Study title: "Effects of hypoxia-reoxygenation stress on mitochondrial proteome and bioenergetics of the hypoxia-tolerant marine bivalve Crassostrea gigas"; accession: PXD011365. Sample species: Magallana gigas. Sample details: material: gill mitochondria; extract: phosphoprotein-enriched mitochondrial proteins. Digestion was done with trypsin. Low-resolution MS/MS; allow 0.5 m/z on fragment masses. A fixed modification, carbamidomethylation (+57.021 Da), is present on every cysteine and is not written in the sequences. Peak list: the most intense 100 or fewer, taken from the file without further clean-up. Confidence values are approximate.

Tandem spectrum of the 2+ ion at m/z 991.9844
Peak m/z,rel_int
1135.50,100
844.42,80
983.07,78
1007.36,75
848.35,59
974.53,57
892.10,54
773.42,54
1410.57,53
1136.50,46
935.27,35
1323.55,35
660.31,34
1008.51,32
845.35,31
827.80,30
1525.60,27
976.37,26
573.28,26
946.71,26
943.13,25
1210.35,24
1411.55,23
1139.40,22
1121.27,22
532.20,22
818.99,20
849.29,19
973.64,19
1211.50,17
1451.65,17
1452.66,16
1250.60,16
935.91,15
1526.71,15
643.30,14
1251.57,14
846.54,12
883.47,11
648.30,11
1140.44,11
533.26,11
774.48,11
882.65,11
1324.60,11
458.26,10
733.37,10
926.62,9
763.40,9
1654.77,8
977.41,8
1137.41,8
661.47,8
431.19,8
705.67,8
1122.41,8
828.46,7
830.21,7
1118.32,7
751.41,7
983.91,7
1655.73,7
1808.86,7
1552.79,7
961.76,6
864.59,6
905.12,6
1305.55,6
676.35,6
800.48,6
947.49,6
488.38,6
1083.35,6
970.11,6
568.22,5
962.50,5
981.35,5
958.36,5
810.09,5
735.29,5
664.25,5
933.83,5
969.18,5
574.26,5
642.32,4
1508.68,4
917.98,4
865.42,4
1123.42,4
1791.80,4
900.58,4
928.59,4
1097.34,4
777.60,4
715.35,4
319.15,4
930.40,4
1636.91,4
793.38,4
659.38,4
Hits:
- ISKEDCDKYALQTQQR (0.99)
Modifications: only the fixed ones; Molecular formula: C82H135N25O30S; Calculated monoisotopic mass: 1981.9527 Da; Mass error: +0.8 ppm; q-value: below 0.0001; Precursor neutral mass: 1981.954 Da; Stretches of unproven order: none
Annotated peaks: y9 1135.50, y7 844.42, p-H2O^2 983.07, y8 1007.36, b7 848.35, y14^2 892.10, y6 773.42, y11 1410.57, y9 isotope 1136.50, y15^2 935.27, b11 1323.55, y5 660.31, y8 isotope 1008.51, y7 isotope 845.35, y13^2 827.80, y12 1525.60, b8 976.37, b5 573.28, b10 1210.35, y11 isotope 1411.55, b9 1139.40, y4 532.20, y13-H2O^2 818.99, b7 isotope 849.29, b10 isotope 1211.50, b12 1451.65, b12 isotope 1452.66, y10 1250.60, y12 isotope 1526.71, y5-NH3 643.30, y10 isotope 1251.57, b9 isotope 1140.44, y6 isotope 774.48, b11 isotope 1324.60, b4 458.26, b6 733.37, y12^2 763.40, y13 1654.77, b8 isotope 977.41, y5 isotope 661.47, y3 431.19, b7-H2O 830.21, y13 isotope 1655.73, b15 1808.86, b13 1552.79, b11-H2O 1305.55, y9^2 568.22, b8-H2O 958.36, b5 isotope 574.26, y5-H2O 642.32, y12-NH3 1508.68, b15-NH3 1791.80, b6-H2O 715.35